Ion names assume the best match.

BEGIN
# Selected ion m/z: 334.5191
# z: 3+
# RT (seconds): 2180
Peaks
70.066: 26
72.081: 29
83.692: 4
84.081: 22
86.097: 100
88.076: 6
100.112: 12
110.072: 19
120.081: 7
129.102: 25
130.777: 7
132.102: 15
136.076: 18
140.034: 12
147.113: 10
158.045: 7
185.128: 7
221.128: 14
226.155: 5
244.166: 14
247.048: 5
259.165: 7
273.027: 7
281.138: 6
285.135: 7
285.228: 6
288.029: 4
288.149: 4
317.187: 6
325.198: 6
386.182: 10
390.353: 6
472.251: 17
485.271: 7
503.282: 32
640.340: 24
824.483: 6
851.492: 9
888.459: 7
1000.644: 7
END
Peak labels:
70.07 → immonium P
84.08 → immonium K-17
86.10 → immonium L/I
110.07 → immonium H
120.08 → immonium F
129.10 → y1-18
147.11 → y1
285.14 → internal-FH
386.18 → internal-TFH
485.27 → y5-18
503.28 → y5
640.34 → y6
888.46 → y8
Assignment: ITFHPGTTK
Assignment confidence: 99%
Modifications: none
Molecular formula: C46H72N12O13
Error: +1.3 ppm
Bonds covered: 4 of 8
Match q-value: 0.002
Protein: Nuclear factor NF-kappa-B p105 subunit (NFKB1, P19838)
Residues: 417-425
Protein's organism: Homo sapiens
Neutral mass: 1000.535 Da
Residues the ladder does not order: T2-F3, P5-T8

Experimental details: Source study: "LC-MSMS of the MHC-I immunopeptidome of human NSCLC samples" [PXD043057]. The sample is from Homo sapiens. Experimental condition: material: lung tumor tissue; clinical group: non-small cell lung carcinoma; extract: MHC class I immunoprecipitation (W6/32), eluted peptides. Digestion protocol: none (no protease). Spectra from orbitrap.